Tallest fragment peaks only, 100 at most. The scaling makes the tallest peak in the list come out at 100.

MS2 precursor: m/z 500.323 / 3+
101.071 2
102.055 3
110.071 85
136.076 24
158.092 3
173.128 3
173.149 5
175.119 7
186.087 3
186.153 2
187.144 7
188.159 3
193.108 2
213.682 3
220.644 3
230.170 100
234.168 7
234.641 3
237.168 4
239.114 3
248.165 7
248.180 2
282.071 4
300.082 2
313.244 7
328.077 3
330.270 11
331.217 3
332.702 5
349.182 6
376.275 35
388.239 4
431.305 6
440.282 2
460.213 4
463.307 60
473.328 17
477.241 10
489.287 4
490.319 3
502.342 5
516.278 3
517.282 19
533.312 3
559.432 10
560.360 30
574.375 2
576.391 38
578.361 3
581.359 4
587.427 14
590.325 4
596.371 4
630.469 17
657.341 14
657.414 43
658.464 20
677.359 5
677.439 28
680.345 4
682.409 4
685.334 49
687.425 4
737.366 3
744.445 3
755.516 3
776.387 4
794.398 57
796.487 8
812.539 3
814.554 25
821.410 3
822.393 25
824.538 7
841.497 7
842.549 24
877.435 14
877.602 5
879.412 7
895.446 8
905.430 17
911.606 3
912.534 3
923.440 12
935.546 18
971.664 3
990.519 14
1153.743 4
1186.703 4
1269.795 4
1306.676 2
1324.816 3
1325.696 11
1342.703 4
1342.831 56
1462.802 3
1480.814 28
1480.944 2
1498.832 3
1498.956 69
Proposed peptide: (+229.16)-K(+229.16)APSPPSK(+229.16) - 0.99
Modifications: a TMT 6/10/11-plex tag on the N-terminus, a TMT 6/10/11-plex tag on K1 and a TMT 6/10/11-plex tag on K8; Elemental formula: C60[13C]12H122N13[15N]3O17; Calculated monoisotopic mass: 1497.9487 Da; Share of listed intensity explained: 37%; Bonds covered: 7 of 7; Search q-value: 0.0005; Source protein: Cordon-bleu protein-like 1 (COBLL1, Q53SF7); Position in protein: 363-370; Organism: Homo sapiens
Fragment assignments: 230.170: whole tag; 1498.956: prec; 463.307: y2; 657.414: y4; 376.275: y1; 560.360: y3; 814.554: a4; 842.549: b4; 658.464: b2; 630.469: a2; 587.427: b1; 559.432: a1; 841.497: y6; 824.538: b4-H2O; 744.445: y5; 912.534: y7; 755.516: b3

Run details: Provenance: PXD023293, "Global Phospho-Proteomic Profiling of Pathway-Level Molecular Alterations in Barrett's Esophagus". The sample originates from Homo sapiens. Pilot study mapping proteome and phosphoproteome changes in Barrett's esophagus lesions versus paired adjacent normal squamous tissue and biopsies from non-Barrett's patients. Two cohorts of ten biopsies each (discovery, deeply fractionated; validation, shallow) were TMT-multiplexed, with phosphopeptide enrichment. The sample: material: esophageal biopsy; multiplexed: Barrett's esophagus, paired adjacent normal and non-Barrett's control biopsies. Enzyme: trypsin. Instrument for these spectra: Q Exactive HF-X. Where isotope peaks gave a fragment's charge, it was converted to its singly charged m/z.